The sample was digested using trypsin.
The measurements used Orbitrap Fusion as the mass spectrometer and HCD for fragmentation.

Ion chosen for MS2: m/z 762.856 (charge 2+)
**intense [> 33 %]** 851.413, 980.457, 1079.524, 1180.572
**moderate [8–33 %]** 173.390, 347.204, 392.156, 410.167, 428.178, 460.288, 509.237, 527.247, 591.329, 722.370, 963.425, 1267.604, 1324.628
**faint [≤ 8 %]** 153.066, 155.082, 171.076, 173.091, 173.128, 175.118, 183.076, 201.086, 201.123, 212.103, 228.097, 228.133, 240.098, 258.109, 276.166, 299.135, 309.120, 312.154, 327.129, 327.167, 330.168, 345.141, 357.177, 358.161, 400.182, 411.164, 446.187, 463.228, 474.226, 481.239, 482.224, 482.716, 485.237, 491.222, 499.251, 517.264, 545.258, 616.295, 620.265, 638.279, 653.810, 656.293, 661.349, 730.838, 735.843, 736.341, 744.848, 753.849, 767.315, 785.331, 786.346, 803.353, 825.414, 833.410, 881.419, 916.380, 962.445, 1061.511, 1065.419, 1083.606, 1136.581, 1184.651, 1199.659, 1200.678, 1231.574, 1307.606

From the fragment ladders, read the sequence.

Precursor at m/z 762.856 and 2+, hence neutral mass 1523.697 Da.

Reading from the C-terminal end, the y series starts at water plus a proton (19.018):
y1 175.118: +156.100 = R
y2 276.166: +101.048 = T
y3 347.204: +71.038 = A
y4 460.288: +113.084 = L/I
y5 591.329: +131.041 = M
y6 722.370: +131.041 = M
y7 851.413: +129.043 = E
y8 980.457: +129.044 = E
y9 1079.524: +99.067 = V
y10 1180.572: +101.048 = T
y11 1267.604: +87.032 = S
y12 1324.628: +57.024 = G
How far from the last y ion to MH+? 200.08 = a gap that fits A + E (order open)

b series, read from the N-terminus, beginning at a proton (1.007):
b2 201.086: +200.079 = a gap that fits A + E (order open)
b3 258.109: +57.023 = G
b4 345.141: +87.032 = S
b5 446.187: +101.046 = T
b6 545.258: +99.071 = V
b ion 1065.419: +520.161 = a gap, left open

These steps get as far as (200.079 Da)GSTVEEMMLATR, leaving the gaps open. L = Leu or Ile.

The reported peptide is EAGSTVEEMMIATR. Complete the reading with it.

- EA: calculated 200.080, observed 200.079
Calculated mass 1523.696 Da; observed 1523.697 Da.

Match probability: 0.99
Fragment annotation:
173.091,a2
173.128,int. TV-CO
175.118,y1
183.076,b2-H2O
201.086,b2
201.123,int. TV
240.098,b3-H2O
258.109,b3
276.166,y2
312.154,int. TVE-H2O
327.129,b4-H2O
330.168,int. TVE
345.141,b4
347.204,y3
358.161,int. VEE
428.178,b5-H2O
446.187,b5
460.288,y4
517.264,a6
527.247,b6-H2O
545.258,b6
591.329,y5
653.810,y12-H2O++
656.293,b7-H2O
722.370,y6
753.849,parent-H2O++
785.331,b8-H2O
833.410,y7-H2O
851.413,y7
916.380,b9-H2O
962.445,y8-H2O
963.425,y8-NH3
980.457,y8
1061.511,y9-H2O
1065.419,b10
1079.524,y9
1180.572,y10
1267.604,y11
1307.606,y12-NH3
1324.628,y12